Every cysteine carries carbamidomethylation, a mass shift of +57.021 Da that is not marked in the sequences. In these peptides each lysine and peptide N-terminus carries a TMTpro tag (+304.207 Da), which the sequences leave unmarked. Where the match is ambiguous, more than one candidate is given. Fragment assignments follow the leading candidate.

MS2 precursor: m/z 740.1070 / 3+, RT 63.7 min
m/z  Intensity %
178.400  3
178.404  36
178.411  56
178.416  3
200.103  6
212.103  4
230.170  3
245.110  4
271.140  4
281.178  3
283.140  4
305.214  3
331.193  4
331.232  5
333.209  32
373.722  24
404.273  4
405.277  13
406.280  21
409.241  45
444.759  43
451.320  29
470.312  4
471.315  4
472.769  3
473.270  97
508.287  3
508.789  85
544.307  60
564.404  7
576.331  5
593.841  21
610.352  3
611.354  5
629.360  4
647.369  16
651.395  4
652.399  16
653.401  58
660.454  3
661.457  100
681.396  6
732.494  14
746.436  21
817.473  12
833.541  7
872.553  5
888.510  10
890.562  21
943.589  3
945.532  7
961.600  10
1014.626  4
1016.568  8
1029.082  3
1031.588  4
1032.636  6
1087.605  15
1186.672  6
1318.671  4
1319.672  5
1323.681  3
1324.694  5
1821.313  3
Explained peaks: 200.103 is int. AAG, 271.140 is int. AAGA, 305.214 is intact tag, 331.232 is y3++, 451.320 is y1, 564.404 is y2, 576.331 is b3, 629.360 is b4-H2O, 647.369 is b4, 661.457 is y3, 732.494 is y4, 746.436 is b5, 817.473 is b6, 833.541 is y5, 872.553 is y6-H2O, 888.510 is b7, 890.562 is y6, 943.589 is y7-H2O, 945.532 is b8, 961.600 is y7, 1014.626 is y8-H2O, 1016.568 is b9, 1032.636 is y8, 1087.605 is b10, 1186.672 is b11
Peptide: DGVAVAAGAAVAAGTAPLK
Posterior probability: 0.99
Other possibilities: none
Mods: only the fixed ones
Theoretical neutral mass: 2217.2978 Da
Matched intensity: 32%
Protein's organism: Homo sapiens

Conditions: This one is from Homo sapiens. Experimental condition: strain: HCT116; material: cell lysate; extract: soluble fraction after 48-58 °C heat gradient; multiplexed treatments: water control, O-acetyl-ADP-ribose, ADP-ribose, nicotinamide, NAD, AMP (1 mM each). The digestion used trypsin. These are HCD spectra acquired on Orbitrap Fusion Lumos.